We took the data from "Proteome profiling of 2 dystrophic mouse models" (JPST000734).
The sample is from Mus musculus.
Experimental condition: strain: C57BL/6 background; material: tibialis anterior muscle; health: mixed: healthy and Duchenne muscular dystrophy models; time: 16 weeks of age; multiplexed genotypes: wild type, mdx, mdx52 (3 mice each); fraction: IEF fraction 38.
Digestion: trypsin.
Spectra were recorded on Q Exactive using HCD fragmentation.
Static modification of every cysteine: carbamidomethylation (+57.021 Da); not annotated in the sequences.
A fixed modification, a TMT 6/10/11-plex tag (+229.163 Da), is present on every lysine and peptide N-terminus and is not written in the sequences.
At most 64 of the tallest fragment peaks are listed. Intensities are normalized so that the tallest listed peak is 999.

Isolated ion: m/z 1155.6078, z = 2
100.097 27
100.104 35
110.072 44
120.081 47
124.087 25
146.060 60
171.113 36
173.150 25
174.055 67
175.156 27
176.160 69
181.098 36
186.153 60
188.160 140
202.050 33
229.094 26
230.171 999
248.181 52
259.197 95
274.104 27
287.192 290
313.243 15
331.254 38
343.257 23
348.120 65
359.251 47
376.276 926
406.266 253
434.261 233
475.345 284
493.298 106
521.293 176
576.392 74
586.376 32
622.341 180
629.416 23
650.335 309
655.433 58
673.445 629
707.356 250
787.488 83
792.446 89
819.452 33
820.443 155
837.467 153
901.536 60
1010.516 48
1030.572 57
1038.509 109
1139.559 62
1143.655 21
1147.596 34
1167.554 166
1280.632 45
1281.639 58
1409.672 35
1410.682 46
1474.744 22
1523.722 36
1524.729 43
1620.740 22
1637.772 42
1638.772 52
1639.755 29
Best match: GFSEGLW[Dioxidation]EIENNPTVK, 90%
Theoretical neutral mass: 2309.1945 Da | Mass error: +2.8 ppm | Bond coverage: 15 of 15 | Species: Mus musculus | Measured neutral mass: 2309.201 Da
Peak assignments:
intact tag	230.171
y1	376.276
y4	673.445
b4	650.335
b1	287.192
y2	475.345
a2	406.266
b5	707.356
b2	434.261
a4	622.341
b3	521.293
b8	1167.554
b6	820.443
b7	1038.509
a3	493.298
a1	259.197
a6	792.446
y5	787.488
y3	576.392
int W[Dioxidation]E	348.120
a8	1139.559
y6	901.536
b9 iso1	1281.639
y4-H2O	655.433
y7	1030.572
b12 iso1	1638.772
a7	1010.516
F immonium	120.081
y1-NH3	359.251
b10 iso1	1410.682
b9	1280.632
b11 iso1	1524.729
b12	1637.772
b11	1523.722
int GL	171.113
b10	1409.672
int SEG	274.104
int NN	229.094
b12-NH3	1620.740
y8	1143.655